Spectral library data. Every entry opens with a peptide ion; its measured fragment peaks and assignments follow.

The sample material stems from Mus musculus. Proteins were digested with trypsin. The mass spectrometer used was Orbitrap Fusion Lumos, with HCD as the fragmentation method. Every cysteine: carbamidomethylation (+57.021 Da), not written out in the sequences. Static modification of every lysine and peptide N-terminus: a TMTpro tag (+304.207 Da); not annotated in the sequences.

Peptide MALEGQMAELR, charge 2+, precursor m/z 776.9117
101.071|19 imm Q
102.055|27 imm E
104.053|22 imm M
108.672|17
110.071|23
112.087|38 imm R-NH3
112.141|16
113.879|16
125.357|17
136.075|36
136.313|18
154.740|34
154.747|22
154.963|25
155.409|27
158.092|68 y1-NH3
158.964|62
166.517|19
173.873|21
175.119|265 y1
178.254|55
178.263|326
186.087|33
199.049|27
210.025|47
215.138|22
230.170|123
232.176|60
239.535|24
271.176|68 y2-NH3
276.191|39
288.203|376 y2
305.214|127 tag ion
315.131|34 internal EGQ
323.223|32
327.166|40
348.257|25
358.832|24
360.455|24
375.211|53
403.724|49
408.258|76 a1
417.245|31 y3
436.255|204 b1
451.321|151
467.752|31
471.258|29 y4-NH3
482.499|26
488.284|27 y4
507.293|187 b2
517.208|29
564.180|30
592.382|33 a3
600.789|30
620.376|152 b3
637.400|53
749.419|205 b4
767.911|34 precursor-H2O²⁺
804.404|385 y7
806.438|42 b5
807.487|42
823.476|30
853.471|46
906.507|36 a6
925.486|32
933.454|118 y8
934.498|198 b6
982.517|37
1046.528|121 y9
1065.540|68 b7
1095.605|46
1117.565|265 y10
1136.567|43 b8
1248.600|85 b9-NH3
1265.621|75 b9
1320.624|32
1321.639|53
1323.649|112
1375.658|105
1377.663|88
1380.678|65
1392.680|999
1394.688|672
1396.702|171
1397.706|194
1398.698|762
1421.667|47
1422.688|92
1426.695|30
Confidence in the match: 99%

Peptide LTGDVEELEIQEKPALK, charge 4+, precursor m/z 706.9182
101.071|100 imm Q
102.055|157 imm E
110.071|92
120.081|207
136.076|251
141.102|81
158.964|66
159.092|90
169.097|62
175.119|67
178.254|176
178.264|430
181.097|62
201.124|66
210.026|175
230.170|198
232.112|119
241.082|72
242.151|62
243.134|117
258.109|102
259.093|143
260.107|112
289.096|55
292.130|141
300.157|179
305.215|281 tag ion
323.226|56
325.187|86
349.150|91
359.175|63
363.168|59
366.751|94 y4²⁺
371.139|103
388.288|317
395.737|119
405.314|65
416.199|63
418.299|228 b1
428.162|62
428.760|112
436.255|65
450.318|80
451.320|999 y1
452.160|71
460.258|207
470.208|70
472.222|61
479.283|93
492.780|185
493.281|246
509.181|50
519.345|57 b2
524.780|152
527.226|52
538.313|56
562.354|127
564.405|473 y2
574.313|85
574.812|140
578.330|148
582.903|140 y5²⁺
584.350|109
607.789|53
608.309|76
610.352|52
617.287|75
635.442|145 y3
640.893|75
647.420|56 y6²⁺
651.309|64
657.371|53
679.376|243
690.408|198 internal QEK
691.396|450 b4
693.404|258
697.882|213
702.943|87 y7-NH3²⁺
711.454|144 y7²⁺
732.496|697 y4
762.431|76
767.452|68
767.995|165 y8²⁺
790.465|375 b5
792.475|187
803.499|75 internal IQEK
807.453|88
851.520|55
852.517|108
881.908|77
901.418|102
919.507|297 b6
932.511|65
999.587|55
1000.594|80
1048.549|456 b7
1161.633|80 b8
1290.676|153 b9
1732.333|51
1942.986|54
Confidence in the match: 99%